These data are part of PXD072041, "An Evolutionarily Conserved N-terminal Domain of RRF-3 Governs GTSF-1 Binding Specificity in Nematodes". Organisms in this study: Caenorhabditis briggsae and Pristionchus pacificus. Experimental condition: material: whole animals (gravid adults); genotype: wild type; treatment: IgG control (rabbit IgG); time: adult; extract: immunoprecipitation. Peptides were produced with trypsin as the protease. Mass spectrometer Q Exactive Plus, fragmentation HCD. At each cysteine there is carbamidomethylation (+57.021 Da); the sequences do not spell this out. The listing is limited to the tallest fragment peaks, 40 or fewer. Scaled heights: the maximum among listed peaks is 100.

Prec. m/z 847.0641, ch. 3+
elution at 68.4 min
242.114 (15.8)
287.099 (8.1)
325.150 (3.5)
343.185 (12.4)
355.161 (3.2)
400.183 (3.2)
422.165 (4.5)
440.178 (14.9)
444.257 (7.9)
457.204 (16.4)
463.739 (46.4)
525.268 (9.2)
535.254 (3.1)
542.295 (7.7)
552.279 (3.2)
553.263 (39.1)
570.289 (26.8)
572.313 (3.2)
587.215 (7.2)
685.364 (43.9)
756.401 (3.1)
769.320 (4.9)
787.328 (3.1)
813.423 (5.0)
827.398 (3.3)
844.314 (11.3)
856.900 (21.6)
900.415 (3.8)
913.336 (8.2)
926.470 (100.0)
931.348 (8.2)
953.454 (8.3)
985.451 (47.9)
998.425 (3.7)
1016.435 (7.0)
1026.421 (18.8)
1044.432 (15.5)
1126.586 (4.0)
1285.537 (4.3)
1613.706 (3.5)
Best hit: DGNLGIP(+15.99)GSP(+15.99)GPM(+15.99)GDSIP(+15.99)GAP(+15.99)GAP(+15.99)GVR (possible, 55%); else DGNLGIP(+15.99)GSP(+15.99)GP(+15.99)MGDSIP(+15.99)GAP(+15.99)GAP(+15.99)GVR (unlikely, 15%)
These differ only in where the modification sits.
Precursor neutral mass: 2538.170 Da
Explained peaks for the first candidate:
242.114 (15.8) "internal-P(+15.99)GA"
287.099 (8.1) "b3"
325.150 (3.5) "n/a"
343.185 (12.4) "y7(2+)"
355.161 (3.2) "internal-SP(+15.99)GP"
400.183 (3.2) "b4"
422.165 (4.5) "n/a"
440.178 (14.9) "b5-NH3"
444.257 (7.9) "y4"
457.204 (16.4) "b5"
463.739 (46.4) "y10(2+)"
525.268 (9.2) "n/a"
535.254 (3.1) "n/a"
542.295 (7.7) "a6"
552.279 (3.2) "b6-H2O"
553.263 (39.1) "b6-NH3"
570.289 (26.8) "b6"
572.313 (3.2) "y6"
587.215 (7.2) "internal-P(+15.99)GPM(+15.99)GD"
685.364 (43.9) "y7"
756.401 (3.1) "y8"
769.320 (4.9) "n/a"
787.328 (3.1) "n/a"
813.423 (5.0) "y9"
827.398 (3.3) "b9"
844.314 (11.3) "n/a"
856.900 (21.6) "y18(2+)"
900.415 (3.8) "y19(2+)"
913.336 (8.2) "n/a"
926.470 (100.0) "y10"
931.348 (8.2) "n/a"
953.454 (8.3) "y21-CH4SO(2+)"
985.451 (47.9) "y21(2+)"
998.425 (3.7) "n/a"
1016.435 (7.0) "n/a"
1026.421 (18.8) "n/a"
1044.432 (15.5) "n/a"
1126.586 (4.0) "y12"
1285.537 (4.3) "n/a"
1613.706 (3.5) "b17"